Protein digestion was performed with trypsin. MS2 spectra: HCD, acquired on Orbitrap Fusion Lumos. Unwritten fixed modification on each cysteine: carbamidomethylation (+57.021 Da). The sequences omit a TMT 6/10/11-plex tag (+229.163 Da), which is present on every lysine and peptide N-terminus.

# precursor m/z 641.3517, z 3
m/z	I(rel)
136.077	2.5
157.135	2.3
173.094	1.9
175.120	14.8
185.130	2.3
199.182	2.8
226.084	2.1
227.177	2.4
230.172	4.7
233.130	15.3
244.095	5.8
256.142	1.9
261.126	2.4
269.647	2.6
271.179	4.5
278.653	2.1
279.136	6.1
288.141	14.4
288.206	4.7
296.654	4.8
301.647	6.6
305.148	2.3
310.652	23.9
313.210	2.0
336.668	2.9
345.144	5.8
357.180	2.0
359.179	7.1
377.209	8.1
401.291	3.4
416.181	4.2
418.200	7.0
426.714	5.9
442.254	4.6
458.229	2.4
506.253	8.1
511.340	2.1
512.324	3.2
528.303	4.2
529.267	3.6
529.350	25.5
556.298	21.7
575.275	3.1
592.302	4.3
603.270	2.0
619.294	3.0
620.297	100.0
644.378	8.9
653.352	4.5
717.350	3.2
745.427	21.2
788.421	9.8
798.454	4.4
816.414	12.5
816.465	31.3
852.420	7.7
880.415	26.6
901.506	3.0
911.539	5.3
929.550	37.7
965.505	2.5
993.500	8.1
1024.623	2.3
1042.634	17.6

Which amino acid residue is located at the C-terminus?
The residue is arginine (R).

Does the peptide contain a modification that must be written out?
Yes, the peptide is modified: oxidation on M1.

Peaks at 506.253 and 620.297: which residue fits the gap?
A gap of 114.044 fits asparagine (N), residue mass 114.043.

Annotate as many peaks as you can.
620.30 b3, 929.55 y8, 816.47 y7, 880.42 b5, 529.35 y4, 556.30 b3-CH4SO, 745.43 y6, 1042.63 y9, 233.13 PY-CO internal, 175.12 y1, 816.41 b5-CH4SO, 644.38 y5, 377.21 b1, 993.50 b6, 506.25 b2, 852.42 a5, 345.14 TDQ internal, 244.10 EN internal, 911.54 y8-H2O, 288.21 y2, 230.17 cleaved tag, 442.25 b2-CH4SO, 271.18 y2-NH3, 653.35 b4-CH4SO, 798.45 y7-H2O, 592.30 a3, 416.18 ATDQ internal, 401.29 y3, 512.32 y4-NH3, 717.35 b4, 199.18 IL-CO internal, 965.51 a6, 136.08 Imm-Y, 227.18 IL internal, 261.13 PY internal, 458.23 TDQI internal, 1024.62 y9-H2O, 157.14 LA-CO internal, 185.13 LA internal, 226.08 EN-H2O internal, 511.34 y4-H2O, 357.18 DQI internal, 603.27 b3-NH3, 173.09 AT internal

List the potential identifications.
M(+15.99)ENPYILATDQIIR
Match probability: 99%

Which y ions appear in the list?
y1, y2, y3, y4, y5, y6, y7, y8 and y9.